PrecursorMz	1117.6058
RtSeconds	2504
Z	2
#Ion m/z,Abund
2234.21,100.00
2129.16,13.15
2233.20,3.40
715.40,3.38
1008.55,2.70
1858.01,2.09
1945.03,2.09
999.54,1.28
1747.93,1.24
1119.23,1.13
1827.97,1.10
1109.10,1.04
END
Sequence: VADALTKAVGHLDDLPGALSALS
Confidence: 0.60
Competing matches: other (0.40)
Neutral mass: 2233.197 Da
Annotation:
ion	m/z
y8	715.40
b21-H2O 2+	999.54
b21 2+	1008.55
p-NH3 2+	1109.10
y18-NH3	1747.93
b19	1858.01
b20	1945.03
b22	2129.16
p	2234.21

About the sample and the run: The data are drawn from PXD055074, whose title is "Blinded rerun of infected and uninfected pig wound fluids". Taxon: Sus scrofa domesticus. Sample conditions: material: wound fluid from dressing; time: 24 hours post infection (day 1); extract: endogenous peptides (30 kDa filtrate). Proteolysis: trypsin. Analysis was carried out on timsTOF HT.